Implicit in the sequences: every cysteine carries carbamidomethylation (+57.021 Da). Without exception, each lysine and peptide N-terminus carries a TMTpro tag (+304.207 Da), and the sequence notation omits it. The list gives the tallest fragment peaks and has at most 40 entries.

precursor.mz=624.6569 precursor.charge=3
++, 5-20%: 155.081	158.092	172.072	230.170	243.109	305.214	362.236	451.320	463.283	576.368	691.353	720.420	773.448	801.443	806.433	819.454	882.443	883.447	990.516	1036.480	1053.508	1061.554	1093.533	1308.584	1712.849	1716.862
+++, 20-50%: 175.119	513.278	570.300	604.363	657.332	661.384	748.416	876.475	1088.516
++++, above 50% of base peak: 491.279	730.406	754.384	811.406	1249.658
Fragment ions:
| m/z | ion |
|---|---|
| 175.12 | y1 +R |
| 513.28 | y5 |
| 570.30 | y6 +G |
| 657.33 | y7 +S |
| 754.38 | y8 +P |
| 811.41 | y9 +G |
| 882.44 | y10 +A |
| 1053.51 | y12 +GN |
| 362.24 | b1 +G |
| 491.28 | b2 +E |
| 604.36 | b3 +I |
| 661.38 | b4 +G |
| 748.42 | b5 +S |
| 819.45 | b6 +A |
| 876.48 | b7 +G |
| 990.52 | b8 +N |
| 1061.55 | b9 +A |
| 158.09 | y1-NH3 |
| 1036.48 | y12-NH3 |
| 730.41 | b5-H2O |
| 801.44 | b6-H2O |
| 463.28 | a2 |
| 576.37 | a3 |
| 720.42 | a5 |
| 155.08 | int. GP |
| 172.07 | int. GN |
| 243.11 | int. AGN |
| 305.21 | intact tag |
ID: GEIGSAGNAGPSGPSGPR (prob. 0.99)
Mods: only the fixed ones
Chemical formula: C71[13C]7H127N23[15N]2O28
Theoretical neutral mass: 1870.9458 Da
Precursor mass error: +1.6 ppm
Cleavages seen: 14 of 17
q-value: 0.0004
Species: Python bivittatus
Measured neutral mass: 1870.949 Da

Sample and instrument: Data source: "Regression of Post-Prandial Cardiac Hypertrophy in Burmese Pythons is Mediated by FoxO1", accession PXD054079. Species of origin: Python bivittatus. Recorded for this sample: material: heart ventricle tissue; mixed: pooled feeding timepoints (TMT multiplex). Digestion protease: trypsin. What were the spectra measured on? Q Exactive HF-X. Fragment peaks have been charge-reduced to 1+ wherever their charge could be determined.